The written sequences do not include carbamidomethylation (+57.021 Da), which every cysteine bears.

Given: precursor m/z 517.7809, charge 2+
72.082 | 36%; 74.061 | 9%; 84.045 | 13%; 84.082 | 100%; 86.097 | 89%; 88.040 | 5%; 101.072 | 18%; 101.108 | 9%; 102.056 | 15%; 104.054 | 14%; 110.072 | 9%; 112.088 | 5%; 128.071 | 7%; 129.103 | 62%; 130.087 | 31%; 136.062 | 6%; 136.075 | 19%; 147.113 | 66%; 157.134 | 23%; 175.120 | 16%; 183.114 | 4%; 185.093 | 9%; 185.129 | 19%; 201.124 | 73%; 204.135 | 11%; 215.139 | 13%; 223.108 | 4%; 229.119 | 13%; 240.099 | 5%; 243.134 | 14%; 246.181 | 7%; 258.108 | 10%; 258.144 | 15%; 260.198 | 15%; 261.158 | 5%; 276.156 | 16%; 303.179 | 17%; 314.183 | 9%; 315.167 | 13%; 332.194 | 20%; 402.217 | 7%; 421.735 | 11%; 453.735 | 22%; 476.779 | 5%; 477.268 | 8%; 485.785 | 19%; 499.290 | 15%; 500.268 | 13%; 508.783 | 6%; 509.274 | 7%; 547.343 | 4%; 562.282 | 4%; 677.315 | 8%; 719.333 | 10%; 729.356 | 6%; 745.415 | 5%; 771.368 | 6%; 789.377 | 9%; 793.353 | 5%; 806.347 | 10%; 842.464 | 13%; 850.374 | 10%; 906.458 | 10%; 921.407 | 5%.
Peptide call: KPM(ox)DLSTVK
Confidence: almost certain
Next best: n/a
Mods: oxidation on M3; Formula: C44H79N11O15S; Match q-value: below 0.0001; Protein match: E3 ubiquitin-protein ligase TRIM33 (TRIM33, Q9UPN9); Residues: 999-1007; Protein's organism: Homo sapiens; Measured neutral mass: 1033.547 Da
Fragment ions: [(72.08, "imm. V"), (74.06, "imm. T"), (84.08, "imm. K-NH3"), (86.10, "imm. L/I"), (88.04, "imm. D"), (101.11, "a1"), (104.05, "imm. M"), (129.10, "y1-H2O"), (130.09, "y1-NH3"), (147.11, "y1"), (246.18, "y2"), (421.74, "y8-CH4SO++"), (453.74, "y8++"), (485.79, "precursor-CH4SO++"), (508.78, "precursor-H2O++"), (509.27, "precursor-NH3++"), (547.34, "y5"), (771.37, "b7-H2O"), (789.38, "b7"), (842.46, "y8-CH4SO"), (906.46, "y8")]

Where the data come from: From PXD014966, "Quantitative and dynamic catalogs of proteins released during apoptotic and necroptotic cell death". Sampled organism(s): Homo sapiens. Sample conditions: time: 7 h; method: label-free. The peptides result from digestion with trypsin. The method of fragmentation was HCD.